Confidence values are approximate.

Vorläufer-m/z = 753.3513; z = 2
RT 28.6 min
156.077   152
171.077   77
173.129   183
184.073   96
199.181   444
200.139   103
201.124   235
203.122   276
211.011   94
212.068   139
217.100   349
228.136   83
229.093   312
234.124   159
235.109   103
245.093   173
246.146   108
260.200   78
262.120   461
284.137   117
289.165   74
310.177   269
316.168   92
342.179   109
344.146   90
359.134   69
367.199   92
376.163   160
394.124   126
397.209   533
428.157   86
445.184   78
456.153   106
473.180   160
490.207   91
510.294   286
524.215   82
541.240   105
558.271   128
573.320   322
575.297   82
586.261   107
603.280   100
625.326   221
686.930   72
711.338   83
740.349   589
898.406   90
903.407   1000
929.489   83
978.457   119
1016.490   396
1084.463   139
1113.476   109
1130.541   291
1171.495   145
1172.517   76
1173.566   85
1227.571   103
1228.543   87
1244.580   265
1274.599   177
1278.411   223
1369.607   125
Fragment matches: 310.177 = y2 +YK | 397.209 = y3 +S | 510.294 = y4 +I | 625.326 = y5 +D | 740.349 = y6 +D | 903.407 = y7 +Y | 1016.490 = y8 +L | 1130.541 = y9 +N | 1244.580 = y10 +N | 262.120 = b2 +FN | 376.163 = b3 +N | 490.207 = b4 +N | 245.093 = b2-NH3 | 359.134 = b3-NH3 | 473.180 = b4-NH3 | 586.261 = b5-NH3 | 234.124 = a2 | 173.129 = IS-CO internal | 200.139 = NL-CO internal | 201.124 = IS internal | 228.136 = NL internal | 229.093 = NN internal | 342.179 = NNL internal | 344.146 = DDI internal | 394.124 = YDD internal
Best match: FNNNLYDDISYK
Est. probability: 99%
Elemental formula: C68H96N16O23; Calculated mass: 1504.6834 Da; Precursor error: +3.1 ppm; Measured neutral mass: 1504.688 Da; Order taken from the database: F1-N2, Y11-K12

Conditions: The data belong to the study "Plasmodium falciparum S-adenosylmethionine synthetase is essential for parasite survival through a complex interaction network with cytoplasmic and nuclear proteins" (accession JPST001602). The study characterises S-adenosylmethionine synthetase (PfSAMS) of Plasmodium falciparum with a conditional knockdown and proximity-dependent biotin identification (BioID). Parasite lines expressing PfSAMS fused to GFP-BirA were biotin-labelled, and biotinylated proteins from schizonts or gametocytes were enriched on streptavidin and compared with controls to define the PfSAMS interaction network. Recorded for this sample: organism: Plasmodium falciparum; strain: NF54; extract: streptavidin pull-down of biotinylated proteins; method: nanoLC-MS/MS Orbitrap Exploris 480 DDA positive mode. Digest: trypsin. Fragmentation = HCD.